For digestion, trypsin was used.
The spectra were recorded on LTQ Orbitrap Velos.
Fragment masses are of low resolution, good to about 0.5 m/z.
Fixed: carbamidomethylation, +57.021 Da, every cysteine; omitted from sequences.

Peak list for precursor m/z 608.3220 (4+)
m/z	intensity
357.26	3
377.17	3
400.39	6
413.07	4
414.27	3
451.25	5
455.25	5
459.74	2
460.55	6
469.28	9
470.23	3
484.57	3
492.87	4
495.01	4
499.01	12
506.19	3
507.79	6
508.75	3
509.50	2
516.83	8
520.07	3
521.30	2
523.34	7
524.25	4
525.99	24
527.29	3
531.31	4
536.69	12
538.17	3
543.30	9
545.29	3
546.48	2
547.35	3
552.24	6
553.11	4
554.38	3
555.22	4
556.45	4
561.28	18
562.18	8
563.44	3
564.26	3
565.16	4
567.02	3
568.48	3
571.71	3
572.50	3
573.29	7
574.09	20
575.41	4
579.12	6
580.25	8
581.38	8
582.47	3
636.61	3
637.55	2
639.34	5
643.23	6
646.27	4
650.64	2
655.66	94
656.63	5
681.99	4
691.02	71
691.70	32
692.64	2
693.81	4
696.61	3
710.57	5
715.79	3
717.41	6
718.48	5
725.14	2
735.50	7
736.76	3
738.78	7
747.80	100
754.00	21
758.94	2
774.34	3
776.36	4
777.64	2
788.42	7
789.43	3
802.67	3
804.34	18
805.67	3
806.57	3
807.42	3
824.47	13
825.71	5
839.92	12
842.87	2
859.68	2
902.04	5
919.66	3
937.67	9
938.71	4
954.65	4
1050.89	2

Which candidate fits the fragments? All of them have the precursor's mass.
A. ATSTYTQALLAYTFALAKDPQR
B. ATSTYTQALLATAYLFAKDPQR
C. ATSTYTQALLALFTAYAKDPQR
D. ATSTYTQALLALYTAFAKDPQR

Which one? A, ATSTYTQALLAYTFALAKDPQR. The matched b and y ions number 19 for A, 16 for B, 16 for C and 17 for D.

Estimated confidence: high
Interpreted peaks:
574.09,y10++
655.66,y11++
691.02,y12++
747.80,y13++
499.01,y13+++
804.34,y14++
536.69,y14+++
839.92,y15++
824.47,b8
937.67,b9
469.28,b9++
525.99,b10++
561.28,b11++
938.71,b9 isotope